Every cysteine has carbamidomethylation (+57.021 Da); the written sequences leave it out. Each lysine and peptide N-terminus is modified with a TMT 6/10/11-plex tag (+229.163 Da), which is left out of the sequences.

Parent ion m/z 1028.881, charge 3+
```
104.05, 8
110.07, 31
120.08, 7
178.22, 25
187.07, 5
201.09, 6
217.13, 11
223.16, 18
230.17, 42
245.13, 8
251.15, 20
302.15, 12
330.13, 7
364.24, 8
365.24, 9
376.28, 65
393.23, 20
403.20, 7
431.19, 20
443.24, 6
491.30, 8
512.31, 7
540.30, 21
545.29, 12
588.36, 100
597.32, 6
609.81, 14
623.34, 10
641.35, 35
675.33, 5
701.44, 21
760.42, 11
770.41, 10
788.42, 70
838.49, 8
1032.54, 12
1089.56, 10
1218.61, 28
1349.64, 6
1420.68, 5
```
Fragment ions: 376.28 y1; 491.30 y2; 588.36 y3; 701.44 y4; 393.23 b1; 540.30 b2; 641.35 b3; 788.42 b4; 1032.54 b6; 1089.56 b7; 1218.61 b8; 1349.64 b9; 1420.68 b10; 623.34 b3-18; 770.41 b4-18; 365.24 a1; 512.31 a2; 760.42 a4; 187.07 GE internal; 201.09 AE internal; 217.13 FP-28 internal; 223.16 IH-28 internal; 245.13 FP internal; 251.15 IH internal; 302.15 PFG internal; 330.13 AEE internal; 364.24 LIH internal; 403.20 MALS internal; 104.05 imm M; 110.07 imm H; 120.08 imm F; 230.17 tag ion
Potential peptides:
#1 YFTFPFGEMALSAEEALIHLPDK - very strong
Chemical formula: C140[13C]8H220N28[15N]2O39S
Monoisotopic mass: 3083.6084 Da
Share of listed intensity explained: 87%
From protein: Glycogen debranching enzyme (Agl, F8VPN4)
Protein positions: 429-451

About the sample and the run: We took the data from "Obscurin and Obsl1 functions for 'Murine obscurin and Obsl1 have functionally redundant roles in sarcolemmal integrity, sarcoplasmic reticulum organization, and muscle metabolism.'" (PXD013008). Sample organism: Mus musculus. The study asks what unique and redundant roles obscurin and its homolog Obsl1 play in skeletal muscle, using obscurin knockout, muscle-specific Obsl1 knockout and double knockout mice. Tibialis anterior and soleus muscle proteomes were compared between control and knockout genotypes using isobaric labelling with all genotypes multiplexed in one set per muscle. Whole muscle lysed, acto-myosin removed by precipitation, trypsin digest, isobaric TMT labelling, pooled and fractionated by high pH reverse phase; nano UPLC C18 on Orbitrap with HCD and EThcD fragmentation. The sample: run type: fraction series; material: soleus muscle. Enzymatic digestion was performed using trypsin. Instrument: LTQ Orbitrap Elite, HCD.